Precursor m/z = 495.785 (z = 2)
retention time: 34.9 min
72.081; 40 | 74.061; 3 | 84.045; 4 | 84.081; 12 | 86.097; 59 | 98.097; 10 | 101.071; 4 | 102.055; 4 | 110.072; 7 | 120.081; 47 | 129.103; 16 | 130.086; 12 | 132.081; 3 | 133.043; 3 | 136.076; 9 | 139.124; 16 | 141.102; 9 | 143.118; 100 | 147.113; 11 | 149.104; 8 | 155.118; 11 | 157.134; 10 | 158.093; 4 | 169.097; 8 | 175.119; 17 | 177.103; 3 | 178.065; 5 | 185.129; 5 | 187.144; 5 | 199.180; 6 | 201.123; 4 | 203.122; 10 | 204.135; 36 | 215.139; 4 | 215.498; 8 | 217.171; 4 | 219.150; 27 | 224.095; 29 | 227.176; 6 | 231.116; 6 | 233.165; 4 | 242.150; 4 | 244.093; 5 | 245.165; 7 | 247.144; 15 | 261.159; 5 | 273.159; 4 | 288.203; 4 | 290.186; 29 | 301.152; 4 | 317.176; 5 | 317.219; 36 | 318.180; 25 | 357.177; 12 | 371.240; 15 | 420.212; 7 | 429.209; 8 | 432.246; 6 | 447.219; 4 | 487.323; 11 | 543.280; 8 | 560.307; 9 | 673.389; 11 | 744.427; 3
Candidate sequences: {"VFAILE[Carbamidomethyl]NK": "85%", "anything else": "15%"}
Mods: carbamidomethylation on E6 | Formula: C46H75N11O13 | Theoretical neutral mass: 989.5546 Da | Share of listed intensity explained: 41% | Bond coverage: 6 of 7 | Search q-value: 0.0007 | Source protein: Tenascin (Tnc, Q80YX1) | Protein positions: 692-699 | Order not shown by the fragments: V1-F2
Fragment assignments:
72.081; 40 V immonium | 74.061; 3 n/a | 84.045; 4 n/a | 84.081; 12 K-NH3 immonium | 86.097; 59 L/I immonium | 98.097; 10 n/a | 101.071; 4 n/a | 102.055; 4 n/a | 110.072; 7 n/a | 120.081; 47 F immonium | 129.103; 16 y1-H2O | 130.086; 12 y1-NH3 | 132.081; 3 n/a | 133.043; 3 n/a | 136.076; 9 n/a | 139.124; 16 n/a | 141.102; 9 n/a | 143.118; 100 n/a | 147.113; 11 y1 | 149.104; 8 n/a | 155.118; 11 n/a | 157.134; 10 n/a | 158.093; 4 n/a | 169.097; 8 n/a | 175.119; 17 n/a | 177.103; 3 n/a | 178.065; 5 n/a | 185.129; 5 n/a | 187.144; 5 n/a | 199.180; 6 n/a | 201.123; 4 n/a | 203.122; 10 n/a | 204.135; 36 n/a | 215.139; 4 n/a | 215.498; 8 n/a | 217.171; 4 n/a | 219.150; 27 a2 | 224.095; 29 n/a | 227.176; 6 n/a | 231.116; 6 n/a | 233.165; 4 n/a | 242.150; 4 n/a | 244.093; 5 n/a | 245.165; 7 n/a | 247.144; 15 b2 | 261.159; 5 y2 | 273.159; 4 n/a | 288.203; 4 n/a | 290.186; 29 a3 | 301.152; 4 n/a | 317.176; 5 n/a | 317.219; 36 n/a | 318.180; 25 b3 | 357.177; 12 n/a | 371.240; 15 n/a | 420.212; 7 n/a | 429.209; 8 y3-H2O | 432.246; 6 n/a | 447.219; 4 y3 | 487.323; 11 n/a | 543.280; 8 y4-NH3 | 560.307; 9 y4 | 673.389; 11 y5 | 744.427; 3 y6

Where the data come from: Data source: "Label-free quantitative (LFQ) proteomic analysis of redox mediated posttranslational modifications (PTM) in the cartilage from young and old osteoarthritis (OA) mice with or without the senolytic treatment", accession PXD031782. Organism of origin: Mus musculus. Recorded for this sample: strain: C57BL/6; material: knee joint cartilage; health: osteoarthritis (anterior cruciate ligament transection). Proteins were subjected to digestion with trypsin. Acquired on Q Exactive HF.